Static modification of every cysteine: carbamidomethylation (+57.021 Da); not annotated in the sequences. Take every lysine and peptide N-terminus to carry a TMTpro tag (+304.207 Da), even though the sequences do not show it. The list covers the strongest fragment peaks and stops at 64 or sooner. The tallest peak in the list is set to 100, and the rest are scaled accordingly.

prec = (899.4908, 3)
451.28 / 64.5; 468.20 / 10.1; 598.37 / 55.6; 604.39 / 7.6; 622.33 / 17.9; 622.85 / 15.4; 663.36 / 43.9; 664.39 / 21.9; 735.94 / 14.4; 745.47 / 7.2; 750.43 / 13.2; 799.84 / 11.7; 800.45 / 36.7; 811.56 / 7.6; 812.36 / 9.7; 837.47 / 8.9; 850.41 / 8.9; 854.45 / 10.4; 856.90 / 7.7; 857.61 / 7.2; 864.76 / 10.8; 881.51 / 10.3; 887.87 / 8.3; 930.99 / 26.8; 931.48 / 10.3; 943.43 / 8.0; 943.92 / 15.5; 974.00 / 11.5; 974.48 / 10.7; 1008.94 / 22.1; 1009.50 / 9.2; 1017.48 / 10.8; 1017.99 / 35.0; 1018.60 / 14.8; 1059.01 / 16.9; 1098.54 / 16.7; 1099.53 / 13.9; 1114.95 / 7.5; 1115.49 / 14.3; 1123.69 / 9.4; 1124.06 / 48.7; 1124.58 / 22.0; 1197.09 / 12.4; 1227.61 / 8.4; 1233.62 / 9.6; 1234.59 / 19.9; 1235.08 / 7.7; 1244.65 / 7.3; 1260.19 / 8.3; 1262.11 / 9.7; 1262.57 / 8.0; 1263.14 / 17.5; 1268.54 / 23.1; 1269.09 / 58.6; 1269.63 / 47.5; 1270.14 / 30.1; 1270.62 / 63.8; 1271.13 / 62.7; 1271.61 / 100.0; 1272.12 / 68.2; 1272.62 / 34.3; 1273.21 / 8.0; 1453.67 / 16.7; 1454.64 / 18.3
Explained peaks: 451.28 y1; 468.20 b1; 622.33 b5²⁺; 663.36 y3; 750.43 y4; 800.45 b8²⁺; 811.56 b4; 837.47 y5; 856.90 b10²⁺; 930.99 b11²⁺; 943.92 y12²⁺; 974.00 b12²⁺; 1017.99 b13²⁺; 1059.01 y14²⁺; 1098.54 y8; 1099.53 y8 M+1; 1124.06 b15²⁺; 1227.61 y9; 1453.67 y11; 1454.64 y11 M+1
Candidates, best first: {"YLTEKPEEGGFSSPDK": 0.99}
PTMs: only the fixed ones; Calculated monoisotopic mass: 2695.4526 Da; Error: -0.8 ppm; Bonds covered: 11 of 15; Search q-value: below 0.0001; Protein: Nucleoside ABC transporter, periplasmic nucleoside-binding protein (KY5_5017, A0A291QF21); Residues: 212-227; Measured neutral mass: 2695.451 Da; Residues the ladder does not order: T3-E4, P6-E7, P14-D15

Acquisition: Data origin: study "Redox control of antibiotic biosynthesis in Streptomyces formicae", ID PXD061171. The sample under study is from Streptomyces formicae. The sample: material: whole-cell biomass; medium: SFM agar; time: 5 days growth. Proteins were cut into peptides with trypsin. The fragmentation method was CID, and the measurements were made on Orbitrap Eclipse. Fragments were measured at unit resolution, so match them within 0.5 m/z.